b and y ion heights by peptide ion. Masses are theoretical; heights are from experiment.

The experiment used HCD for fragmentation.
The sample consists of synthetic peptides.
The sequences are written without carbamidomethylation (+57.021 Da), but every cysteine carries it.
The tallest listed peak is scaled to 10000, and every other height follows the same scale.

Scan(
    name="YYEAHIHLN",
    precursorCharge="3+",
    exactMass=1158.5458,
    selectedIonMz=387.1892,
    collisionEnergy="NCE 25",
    mz_array=[133.061, 246.145, 317.177, 327.134, 352.696, 383.204, 417.217, 457.711, 496.288, 498.749, 633.347, 664.273, 704.384, 777.357, 833.426, 914.416],
    intensity_array=[3000, 1300, 900, 400, 2000, 900, 2200, 800, 1000, 10000, 800, 300, 2000, 400, 600, 500],
    ion=["y1", "y2", "y5(2+)", "b2", "y6(2+)", "y3", "y7(2+)", "b7(2+)", "y4", "y8(2+)", "y5", "b5", "y6", "b6", "y7", "b7"]
)

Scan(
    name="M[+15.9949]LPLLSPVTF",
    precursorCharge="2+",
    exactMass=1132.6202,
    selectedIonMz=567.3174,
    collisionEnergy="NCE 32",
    mz_array=[166.086, 261.127, 267.134, 358.180, 463.255, 471.264, 550.287, 584.348, 671.380, 768.432, 867.501, 873.508],
    intensity_array=[7598, 2700, 10000, 800, 1600, 2500, 600, 1899, 3301, 600, 700, 500],
    ion=["y1", "b2", "y2", "b3", "y4", "b4", "y5", "b5", "b6", "b7", "b8", "y8"]
)

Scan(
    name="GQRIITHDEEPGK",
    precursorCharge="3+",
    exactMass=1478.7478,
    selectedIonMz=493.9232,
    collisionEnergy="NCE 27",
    mz_array=[147.113, 301.187, 403.735, 406.183, 461.249, 525.770, 559.272, 568.357, 590.291, 638.818, 667.328, 669.404, 674.299, 811.358],
    intensity_array=[1428, 5000, 1428, 2856, 2856, 2856, 714, 1428, 10000, 714, 4285, 2142, 3572, 714],
    ion=["y1", "y3", "b7(2+)", "y7(2+)", "b8(2+)", "b9(2+)", "y5", "b5", "b10(2+)", "b11(2+)", "b12(2+)", "b6", "y6", "y7"]
)